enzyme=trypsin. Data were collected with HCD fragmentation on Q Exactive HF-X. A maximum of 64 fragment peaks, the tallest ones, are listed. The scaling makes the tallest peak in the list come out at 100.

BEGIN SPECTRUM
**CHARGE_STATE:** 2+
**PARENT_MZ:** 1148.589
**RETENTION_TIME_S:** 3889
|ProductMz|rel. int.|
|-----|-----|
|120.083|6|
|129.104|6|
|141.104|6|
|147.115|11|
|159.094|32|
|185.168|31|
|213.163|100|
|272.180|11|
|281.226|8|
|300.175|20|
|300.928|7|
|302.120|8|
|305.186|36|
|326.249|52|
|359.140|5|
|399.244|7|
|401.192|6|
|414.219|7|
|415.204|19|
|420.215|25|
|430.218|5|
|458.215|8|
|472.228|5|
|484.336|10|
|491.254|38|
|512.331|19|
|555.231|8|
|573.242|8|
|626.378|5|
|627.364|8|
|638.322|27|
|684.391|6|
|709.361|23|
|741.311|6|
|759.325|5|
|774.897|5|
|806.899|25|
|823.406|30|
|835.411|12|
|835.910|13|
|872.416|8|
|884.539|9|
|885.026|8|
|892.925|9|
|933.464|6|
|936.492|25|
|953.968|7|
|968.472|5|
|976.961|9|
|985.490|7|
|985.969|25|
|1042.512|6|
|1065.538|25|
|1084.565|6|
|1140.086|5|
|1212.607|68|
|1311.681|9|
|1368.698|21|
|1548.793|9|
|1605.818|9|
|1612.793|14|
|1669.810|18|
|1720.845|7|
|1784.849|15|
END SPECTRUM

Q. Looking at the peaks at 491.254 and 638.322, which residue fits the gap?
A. The step is 147.068; phenylalanine (F) has residue mass 147.068 and matches it.

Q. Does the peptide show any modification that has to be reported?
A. Yes, specifically deamidation on N5 and oxidation on M8.

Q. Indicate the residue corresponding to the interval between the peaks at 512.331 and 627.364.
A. Observed difference: 115.033. Matching residue: asparagine (N) with deamidation. Residue mass: 115.027.

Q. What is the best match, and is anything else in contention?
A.
#1 LVIWN[Deamidated]GPM[Oxidation]GVFELNAFADGTK - 0.98

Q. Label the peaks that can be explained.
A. 120.08: imm. F, 129.10: y1-H2O, 147.12: y1, 159.09: imm. W, 185.17: a2, 213.16: b2, 272.18: int. IW-CO, 300.18: int. IW, 302.12: int. WN[Deamidated], 305.19: y3, 326.25: b3, 359.14: int. WN[Deamidated]G, 399.24: int. VIW, 401.19: int. PM[Oxidation]GV, 415.20: int. IWN[Deamidated], 420.22: y4, 472.23: int. IWN[Deamidated]G, 484.34: a4, 491.25: y5, 512.33: b4, 627.36: b5, 638.32: y6, 709.36: y7, 774.90: y15-CH4SO²⁺, 806.90: y15²⁺, 823.41: y8, 835.41: y16²⁺, 835.91: y16²⁺ iso1, 892.93: y17²⁺, 936.49: y9, 953.97: y18-CH4SO²⁺, 968.47: b9-NH3, 976.96: y18-H2O²⁺, 985.49: b9, 985.97: y18²⁺, 1042.51: y19²⁺, 1065.54: y10, 1084.57: b10, 1212.61: y11, 1311.68: y12, 1368.70: y13, 1548.79: y15-CH4SO, 1605.82: y16-CH4SO, 1612.79: y15, 1669.81: y16, 1720.85: y17-CH4SO, 1784.85: y17

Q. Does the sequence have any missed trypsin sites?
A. No missed cleavages.

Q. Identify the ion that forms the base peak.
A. Identity of m/z 213.163: b2 - the first 2 residues (LV), charge 1+.